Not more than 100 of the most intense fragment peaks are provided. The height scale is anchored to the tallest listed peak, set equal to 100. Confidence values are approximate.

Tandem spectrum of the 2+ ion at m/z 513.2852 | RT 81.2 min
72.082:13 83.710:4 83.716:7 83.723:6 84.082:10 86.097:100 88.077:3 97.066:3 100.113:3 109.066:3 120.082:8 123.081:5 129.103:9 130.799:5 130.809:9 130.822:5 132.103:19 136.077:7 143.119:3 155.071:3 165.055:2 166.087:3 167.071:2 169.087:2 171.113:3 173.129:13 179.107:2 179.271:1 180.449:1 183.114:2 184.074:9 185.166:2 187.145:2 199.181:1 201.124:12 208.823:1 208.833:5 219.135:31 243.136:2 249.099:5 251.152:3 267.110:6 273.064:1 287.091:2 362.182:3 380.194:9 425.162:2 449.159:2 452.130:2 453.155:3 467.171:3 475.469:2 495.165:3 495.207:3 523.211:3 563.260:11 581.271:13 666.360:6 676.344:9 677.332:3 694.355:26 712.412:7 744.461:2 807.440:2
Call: EHISNIISL
Reliability: 99%
Mods: none
Monoisotopic mass: 1024.5553 Da
Error: +0.5 ppm
Bond coverage: 6 of 8
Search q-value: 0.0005
Protein: NFX1-type zinc finger-containing protein 1 (ZNFX1, Q9P2E3)
Residues: 242-250
Order taken from the database: E1-H2, S4-N5
Labelled peaks: 132.103: y1, 219.135: y2, 267.110: b2, 380.194: b3, 581.271: b5, 694.355: b6, 807.440: b7, 201.124: y2-H2O, 249.099: b2-H2O, 362.182: b3-H2O, 563.260: b5-H2O, 676.344: b6-H2O, 677.332: b6-NH3, 666.360: a6, 251.152: internal HI, 86.097: L/I immonium

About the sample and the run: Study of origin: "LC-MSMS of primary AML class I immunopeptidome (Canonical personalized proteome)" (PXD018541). Species: Homo sapiens. Conditions of this sample: material: leukemic blasts; clinical group: acute myeloid leukemia; extract: MHC class I peptides. No protease digestion was performed before the peptides were measured. Which instrument? Q Exactive HF.